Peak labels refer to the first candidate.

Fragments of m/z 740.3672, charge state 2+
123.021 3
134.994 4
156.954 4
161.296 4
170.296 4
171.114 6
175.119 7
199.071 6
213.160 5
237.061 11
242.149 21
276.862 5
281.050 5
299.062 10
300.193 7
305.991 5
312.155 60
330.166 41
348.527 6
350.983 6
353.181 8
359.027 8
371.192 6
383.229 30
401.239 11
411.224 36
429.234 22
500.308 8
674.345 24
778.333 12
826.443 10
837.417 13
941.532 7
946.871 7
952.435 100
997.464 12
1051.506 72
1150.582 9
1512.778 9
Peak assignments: y1 = 175.119, y6 = 674.345, y7 = 837.417, y8 = 952.435, y9 = 1051.506, y10 = 1150.582, b3 = 330.166, b4 = 429.234, b2-H2O = 199.071, b3-H2O = 312.155, b4-H2O = 411.224, a4 = 401.239, int LV = 213.160, int SLV = 300.193, int DLAA = 371.192
Proposed peptides:
- ESLVVN(deam)YEDLAAR: very strong
Modifications: deamidation on N6; Chemical formula: C64H102N16O24; Calculated mass: 1478.7253 Da; Matched intensity: 67%; Protein: DNA replication licensing factor MCM2 (MCM2, P49736); Protein positions: 228-240; Protein's organism: Homo sapiens; Order not shown by the fragments: E1-L3, E8-A12

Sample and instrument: The sample was taken from Homo sapiens. For digestion, trypsin was used. Fragmentation used: HCD.